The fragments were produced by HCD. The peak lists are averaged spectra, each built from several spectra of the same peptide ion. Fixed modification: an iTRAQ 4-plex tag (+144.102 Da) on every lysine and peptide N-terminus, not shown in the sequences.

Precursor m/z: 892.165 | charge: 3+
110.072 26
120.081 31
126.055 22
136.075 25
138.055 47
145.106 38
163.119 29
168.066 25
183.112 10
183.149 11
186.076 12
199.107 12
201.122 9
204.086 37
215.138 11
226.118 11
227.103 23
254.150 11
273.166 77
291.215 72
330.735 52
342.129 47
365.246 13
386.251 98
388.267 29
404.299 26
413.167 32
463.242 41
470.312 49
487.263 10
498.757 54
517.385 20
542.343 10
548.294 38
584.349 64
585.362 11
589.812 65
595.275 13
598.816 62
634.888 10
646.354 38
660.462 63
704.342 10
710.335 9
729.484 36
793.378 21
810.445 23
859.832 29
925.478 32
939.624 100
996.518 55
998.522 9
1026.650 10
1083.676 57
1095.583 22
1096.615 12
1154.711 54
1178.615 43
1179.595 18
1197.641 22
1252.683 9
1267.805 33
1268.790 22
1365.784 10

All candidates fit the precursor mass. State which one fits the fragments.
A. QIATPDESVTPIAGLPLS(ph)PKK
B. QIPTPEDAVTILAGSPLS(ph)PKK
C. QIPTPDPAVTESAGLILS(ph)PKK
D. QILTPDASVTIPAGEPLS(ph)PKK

Chosen: B (QIPTPEDAVTILAGSPLS(ph)PKK). The counts of b and y ions that match are 5 for A, 13 for B, 7 for C and 5 for D.

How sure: 99%
Interpreted peaks:
| m/z | ion |
|---|---|
| 145.106 | tag ion |
| 183.112 | VT-H2O internal |
| 199.107 | PT internal |
| 201.122 | VT internal |
| 215.138 | TI internal |
| 227.103 | PE internal |
| 273.166 | b1 |
| 291.215 | y1 |
| 330.735 | y3^2+ |
| 342.129 | PED internal |
| 365.246 | y4-H3PO4^2+ |
| 386.251 | b2 |
| 413.167 | PEDA internal |
| 470.312 | y6-H3PO4^2+ |
| 542.343 | y8-H3PO4^2+ |
| 584.349 | b4 |
| 585.362 | b4 isotope |
| 660.462 | y3 |
| 729.484 | y4-H3PO4 |
| 810.445 | b6 |
| 925.478 | b7 |
| 939.624 | y6-H3PO4 |
| 996.518 | b8 |
| 1026.650 | y7-H3PO4 |
| 1083.676 | y8-H3PO4 |
| 1095.583 | b9 |
| 1096.615 | y18^2+ |
| 1154.711 | y9-H3PO4 |
| 1178.615 | b10-H2O |
| 1179.595 | b10-NH3 |
| 1252.683 | y9 |
| 1267.805 | y10-H3PO4 |
| 1268.790 | y10-H3PO4 isotope |
| 1365.784 | y10 |